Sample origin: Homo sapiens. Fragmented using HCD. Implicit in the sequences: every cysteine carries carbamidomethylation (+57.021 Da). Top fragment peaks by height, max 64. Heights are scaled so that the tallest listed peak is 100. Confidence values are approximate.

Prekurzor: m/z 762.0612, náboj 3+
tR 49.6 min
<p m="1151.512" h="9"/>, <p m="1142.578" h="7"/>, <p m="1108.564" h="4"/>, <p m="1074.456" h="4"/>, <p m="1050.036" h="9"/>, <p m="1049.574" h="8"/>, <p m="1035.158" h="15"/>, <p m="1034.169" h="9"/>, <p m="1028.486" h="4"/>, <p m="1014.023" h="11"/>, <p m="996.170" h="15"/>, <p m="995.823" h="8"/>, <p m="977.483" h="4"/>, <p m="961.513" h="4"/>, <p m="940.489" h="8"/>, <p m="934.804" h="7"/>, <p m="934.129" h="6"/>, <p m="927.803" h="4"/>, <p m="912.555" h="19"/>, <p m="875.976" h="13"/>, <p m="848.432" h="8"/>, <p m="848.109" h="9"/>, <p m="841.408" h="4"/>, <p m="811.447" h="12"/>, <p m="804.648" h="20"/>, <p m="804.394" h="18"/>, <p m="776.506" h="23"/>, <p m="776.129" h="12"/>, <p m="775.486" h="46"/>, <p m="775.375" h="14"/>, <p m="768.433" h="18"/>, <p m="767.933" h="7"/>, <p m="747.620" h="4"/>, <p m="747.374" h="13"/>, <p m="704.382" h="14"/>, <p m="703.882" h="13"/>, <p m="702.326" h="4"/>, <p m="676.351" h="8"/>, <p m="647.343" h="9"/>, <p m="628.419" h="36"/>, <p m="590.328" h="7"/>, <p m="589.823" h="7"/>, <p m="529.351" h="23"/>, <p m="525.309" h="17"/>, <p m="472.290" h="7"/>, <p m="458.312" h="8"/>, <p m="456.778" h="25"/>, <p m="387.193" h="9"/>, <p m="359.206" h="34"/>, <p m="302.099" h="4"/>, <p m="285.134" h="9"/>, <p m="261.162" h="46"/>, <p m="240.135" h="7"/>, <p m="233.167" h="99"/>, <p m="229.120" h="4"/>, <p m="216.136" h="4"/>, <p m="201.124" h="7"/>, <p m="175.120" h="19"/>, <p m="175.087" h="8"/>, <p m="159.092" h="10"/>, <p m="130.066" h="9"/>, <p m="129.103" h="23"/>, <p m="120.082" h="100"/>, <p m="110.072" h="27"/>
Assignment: WAFEESKIDEHHFVAVALR, 99%
Theoretical neutral mass: 2283.1437 Da
Precursor error: +7.9 ppm
Matched intensity: 48%
From protein: L-aminoadipate-semialdehyde dehydrogenase-phosphopantetheinyl transferase (AASDHPPT, Q9NRN7)
Protein positions: 228-246
Neutral mass: 2283.162 Da
Annotated peaks:
110.072,immonium H
120.082,immonium F
159.092,immonium W
175.120,y1
201.124,int ID-CO
216.136,int SK
229.120,int ID
285.134,int HF
456.778,y8++
458.312,y4
525.309,y9++
529.351,y5
589.823,y10++
590.328,y10++ isotope
628.419,y6
647.343,y11++
676.351,y17+++
703.882,y12++
704.382,y12++ isotope
767.933,y13++
775.486,y7
811.447,y14++
875.976,y15++
912.555,y8
940.489,y16++
1014.023,y17++